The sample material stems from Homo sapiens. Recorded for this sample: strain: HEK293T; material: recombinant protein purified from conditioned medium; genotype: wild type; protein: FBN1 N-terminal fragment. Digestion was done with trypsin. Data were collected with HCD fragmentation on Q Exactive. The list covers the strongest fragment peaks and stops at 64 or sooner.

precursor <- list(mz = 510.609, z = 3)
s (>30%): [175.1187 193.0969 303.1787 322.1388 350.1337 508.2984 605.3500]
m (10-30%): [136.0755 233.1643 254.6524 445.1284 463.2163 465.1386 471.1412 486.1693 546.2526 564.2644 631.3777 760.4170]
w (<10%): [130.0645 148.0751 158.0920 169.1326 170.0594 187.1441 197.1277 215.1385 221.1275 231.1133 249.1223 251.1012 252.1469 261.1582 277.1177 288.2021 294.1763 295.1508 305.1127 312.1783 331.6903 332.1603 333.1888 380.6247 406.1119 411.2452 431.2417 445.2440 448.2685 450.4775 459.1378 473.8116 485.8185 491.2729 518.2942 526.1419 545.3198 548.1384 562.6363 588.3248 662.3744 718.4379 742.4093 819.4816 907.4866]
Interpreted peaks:
y1	175.1187
y2	312.1783
y3	411.2452
y4	508.2984
y4(2+)	254.6524
y5	605.3500
y5(2+)	303.1787
y6	718.4379
y7	819.4816
b2	350.1337
b3	463.2163
b4	564.2644
y1-17	158.0920
y2-17	295.1508
y4-17	491.2729
y5-17	588.3248
b4-18	546.2526
a1	193.0969
a2	322.1388
internal-PV-28	169.1326
internal-IT-28	187.1441
internal-PV	197.1277
internal-IT	215.1385
internal-TF-28	221.1275
internal-TF-18	231.1133
internal-TF	249.1223
internal-PPVH	431.2417
imm(Y)	136.0755
Matches: {"(+57.02)-YEITFTLPPVHR": "75%"}